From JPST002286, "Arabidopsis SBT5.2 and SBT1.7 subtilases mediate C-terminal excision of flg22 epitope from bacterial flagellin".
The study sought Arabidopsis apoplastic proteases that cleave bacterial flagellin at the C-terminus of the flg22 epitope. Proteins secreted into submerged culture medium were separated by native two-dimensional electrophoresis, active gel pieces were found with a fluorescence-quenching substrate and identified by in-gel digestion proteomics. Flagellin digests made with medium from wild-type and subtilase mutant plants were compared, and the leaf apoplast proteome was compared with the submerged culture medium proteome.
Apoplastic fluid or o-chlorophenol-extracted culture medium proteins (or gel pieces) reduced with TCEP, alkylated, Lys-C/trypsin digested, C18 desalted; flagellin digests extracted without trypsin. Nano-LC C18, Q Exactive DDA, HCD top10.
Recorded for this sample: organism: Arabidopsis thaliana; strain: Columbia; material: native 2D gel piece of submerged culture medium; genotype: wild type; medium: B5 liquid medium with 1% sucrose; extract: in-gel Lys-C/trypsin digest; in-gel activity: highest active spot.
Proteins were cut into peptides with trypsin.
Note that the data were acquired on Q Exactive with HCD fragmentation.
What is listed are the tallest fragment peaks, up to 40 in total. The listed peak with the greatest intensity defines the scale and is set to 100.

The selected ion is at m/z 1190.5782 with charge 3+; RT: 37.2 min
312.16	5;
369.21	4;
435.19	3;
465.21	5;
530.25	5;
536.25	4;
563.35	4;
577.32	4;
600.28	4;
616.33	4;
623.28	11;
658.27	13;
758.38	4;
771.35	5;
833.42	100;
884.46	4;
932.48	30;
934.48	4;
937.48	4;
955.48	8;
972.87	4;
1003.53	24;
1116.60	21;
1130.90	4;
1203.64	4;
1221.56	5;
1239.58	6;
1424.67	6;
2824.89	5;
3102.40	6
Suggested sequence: YSTTITDLMNVNAMGAPDVSSGDILAVPLSAC[+57.0215]ASK
Probability correct: 90%
Calculated mass: 3568.7099 Da
Precursor mass error: +0.8 ppm
Protein: LysM domain-containing GPI-anchored protein 1 (LYM1, Q93ZH0)
Residues whose order the peaks leave open: Y1-V11, N12-A13, M14-I24, P28-L29, C32-K35
Ion assignments: y8 (833.42), y9 (932.48), y10 (1003.53), y11 (1116.60), y6 (623.28), b11 (1239.58), b13 (1424.67), y4 (465.21), int PDV (312.16), b11-H2O (1221.56), y5 (536.25), int PLSAC[+57.0215]A (600.28), int PLSA (369.21), b4-H2O (435.19)